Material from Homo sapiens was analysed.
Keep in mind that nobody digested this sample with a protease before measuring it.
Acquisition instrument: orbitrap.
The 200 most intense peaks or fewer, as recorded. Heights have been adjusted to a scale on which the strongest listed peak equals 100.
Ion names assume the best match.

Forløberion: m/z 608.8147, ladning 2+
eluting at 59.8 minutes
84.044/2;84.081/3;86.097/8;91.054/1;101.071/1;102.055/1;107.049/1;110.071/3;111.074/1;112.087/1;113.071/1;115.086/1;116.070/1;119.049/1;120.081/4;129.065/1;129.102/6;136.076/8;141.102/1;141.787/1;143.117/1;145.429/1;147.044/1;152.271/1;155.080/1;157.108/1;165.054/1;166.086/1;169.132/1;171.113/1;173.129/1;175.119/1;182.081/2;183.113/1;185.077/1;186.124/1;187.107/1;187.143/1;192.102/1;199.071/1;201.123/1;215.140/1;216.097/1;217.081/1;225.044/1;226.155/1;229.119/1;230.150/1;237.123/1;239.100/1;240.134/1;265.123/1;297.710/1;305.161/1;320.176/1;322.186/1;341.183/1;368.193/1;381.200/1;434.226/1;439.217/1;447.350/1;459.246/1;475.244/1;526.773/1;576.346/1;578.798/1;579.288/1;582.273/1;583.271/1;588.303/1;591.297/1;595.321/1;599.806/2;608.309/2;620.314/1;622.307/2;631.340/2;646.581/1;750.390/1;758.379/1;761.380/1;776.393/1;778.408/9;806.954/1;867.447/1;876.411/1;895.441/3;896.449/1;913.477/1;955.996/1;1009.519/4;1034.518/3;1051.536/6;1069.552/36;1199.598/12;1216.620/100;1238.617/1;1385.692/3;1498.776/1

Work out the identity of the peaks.
166.086 is y1, 322.186 is y2, 459.246 is y3, 622.307 is y4, 778.408 is y5, 439.217 is b4, 595.321 is b5, 758.379 is b6, 895.441 is b7, 1051.536 is b8, 305.161 is y2-NH3, 761.380 is y5-NH3, 876.411 is y6-NH3, 1034.518 is b8-NH3, 84.044 is a1, 183.113 is a2, 867.447 is a7, 599.806 is precursor-H2O²⁺, 1216.620 is precursor, 86.097 is L/I immonium, 101.071 is Q immonium, 110.071 is H immonium, 112.087 is R-NH3 immonium, 120.081 is F immonium, 136.076 is Y immonium, 111.074 is H immonium isotope, 896.449 is b7 isotope

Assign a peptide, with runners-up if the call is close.
[Gln->pyro-Glu]-QVLDRYHRF, probability 99%

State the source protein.
Spectrin alpha chain, non-erythrocytic 1 (SPTAN1, Q13813), residues 21 to 29.

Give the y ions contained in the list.
y1, y2, y3, y4 and y5.